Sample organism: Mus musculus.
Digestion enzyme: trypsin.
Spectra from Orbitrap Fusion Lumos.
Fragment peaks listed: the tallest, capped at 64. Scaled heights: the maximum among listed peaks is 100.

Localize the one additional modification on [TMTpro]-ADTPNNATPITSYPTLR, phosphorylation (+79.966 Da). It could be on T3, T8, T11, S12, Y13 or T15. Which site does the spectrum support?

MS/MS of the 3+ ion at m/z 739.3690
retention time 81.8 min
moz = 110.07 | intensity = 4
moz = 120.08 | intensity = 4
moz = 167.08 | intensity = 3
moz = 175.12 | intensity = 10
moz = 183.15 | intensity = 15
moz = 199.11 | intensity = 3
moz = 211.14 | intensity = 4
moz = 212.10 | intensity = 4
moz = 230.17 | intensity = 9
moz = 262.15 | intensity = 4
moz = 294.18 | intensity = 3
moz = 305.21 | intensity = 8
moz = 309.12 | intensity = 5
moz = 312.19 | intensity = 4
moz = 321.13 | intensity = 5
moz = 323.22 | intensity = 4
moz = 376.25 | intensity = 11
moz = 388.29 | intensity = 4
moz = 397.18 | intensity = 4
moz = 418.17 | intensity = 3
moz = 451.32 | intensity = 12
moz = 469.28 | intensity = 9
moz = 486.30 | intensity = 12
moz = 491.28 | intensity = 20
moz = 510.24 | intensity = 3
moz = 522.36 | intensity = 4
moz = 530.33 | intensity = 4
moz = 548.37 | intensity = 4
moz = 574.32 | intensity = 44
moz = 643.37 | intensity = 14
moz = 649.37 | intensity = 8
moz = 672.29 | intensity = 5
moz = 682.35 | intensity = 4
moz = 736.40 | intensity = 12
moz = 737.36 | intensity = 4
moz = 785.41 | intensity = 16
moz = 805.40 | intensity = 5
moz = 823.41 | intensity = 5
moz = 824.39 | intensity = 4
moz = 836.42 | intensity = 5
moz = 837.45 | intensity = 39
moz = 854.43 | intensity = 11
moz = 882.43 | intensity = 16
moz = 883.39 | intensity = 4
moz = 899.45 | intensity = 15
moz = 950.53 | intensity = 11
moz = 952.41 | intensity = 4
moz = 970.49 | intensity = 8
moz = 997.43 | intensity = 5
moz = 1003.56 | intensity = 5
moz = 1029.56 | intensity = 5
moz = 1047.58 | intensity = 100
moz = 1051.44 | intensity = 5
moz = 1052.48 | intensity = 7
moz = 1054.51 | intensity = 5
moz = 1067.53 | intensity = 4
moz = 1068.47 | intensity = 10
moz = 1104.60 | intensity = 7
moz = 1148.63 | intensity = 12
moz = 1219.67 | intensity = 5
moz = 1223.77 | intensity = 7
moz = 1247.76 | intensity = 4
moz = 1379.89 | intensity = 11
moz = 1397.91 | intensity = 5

The modification is on T3: [TMTpro]-ADT[Phospho]PNNATPITSYPTLR. The fragment evidence, b(6) at 997.43, b(7) at 1068.47 and y(10) at 1148.63, agrees with T3 but not with T8. The observation of y(7) at 837.45, y(9) at 1047.58 and y(10) at 1148.63 is consistent with T3 and inconsistent with T11. Ion evidence (y(7) at 837.45, y(9) at 1047.58 and y(10) at 1148.63) fits T3, not S12.

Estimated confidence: 99%
Fragment annotation:
- y(1), 175.12
- y(4), 486.30
- y(5), 649.37
- y(6), 736.40
- y(7), 837.45
- y(8), 950.53
- y(9), 1047.58
- y(10), 1148.63
- y(11), 1219.67
- b(1), 376.25
- b(2), 491.28
- b(3), 672.29
- b(5), 883.39
- b(6), 997.43
- b(7), 1068.47
- y(4)-NH3, 469.28
- y(9)-H2O, 1029.56
- b(3)-H3PO4, 574.32
- b(5)-H3PO4, 785.41
- b(6)-H3PO4, 899.45
- b(7)-H3PO4, 970.49
- b(7)-NH3, 1051.44
- int. PI-CO, 183.15
- int. TP, 199.11
- int. PI, 211.14
- int. PN, 212.10
- int. TPI-H2O, 294.18
- int. TPI, 312.19
- int. PNNA, 397.18
- whole tag, 305.21